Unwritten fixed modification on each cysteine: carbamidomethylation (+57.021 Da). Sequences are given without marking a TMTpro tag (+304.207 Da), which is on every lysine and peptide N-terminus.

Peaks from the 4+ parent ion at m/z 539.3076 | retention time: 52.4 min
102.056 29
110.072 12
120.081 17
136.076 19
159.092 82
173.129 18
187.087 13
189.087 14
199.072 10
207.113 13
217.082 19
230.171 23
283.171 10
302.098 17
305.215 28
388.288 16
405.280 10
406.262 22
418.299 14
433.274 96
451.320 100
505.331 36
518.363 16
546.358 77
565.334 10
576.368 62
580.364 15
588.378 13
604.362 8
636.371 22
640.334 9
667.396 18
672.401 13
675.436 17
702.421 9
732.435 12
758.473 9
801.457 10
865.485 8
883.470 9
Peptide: TVAVTVN[+0.9840]GEIYNHK (prob. 90%)
Modifications: deamidation on N7
Monoisotopic mass: 2153.1978 Da
Intensity explained: 41%
Backbone bonds with an ion: 9 of 13
Measured neutral mass: 2153.201 Da
Order not shown by the fragments: T5-V6, N7-I10
Marked peaks:
451.320	y1
576.368	b3
505.331	b2
102.056	immonium E
305.215	tag ion
406.262	b1
136.076	immonium Y
675.436	b4
302.098	internal-N[+0.9840]GE
588.378	y2
110.072	immonium H
758.473	b5-18
640.334	y8(2+)
702.421	y3
865.485	y4

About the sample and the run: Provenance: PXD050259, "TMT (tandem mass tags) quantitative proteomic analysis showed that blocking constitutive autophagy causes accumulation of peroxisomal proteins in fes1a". Taxon: Arabidopsis thaliana. Conditions of this sample: material: seedlings; medium: MS solid medium. Proteolysis was carried out with trypsin. The spectra come from Q Exactive HF, and fragmentation was by HCD.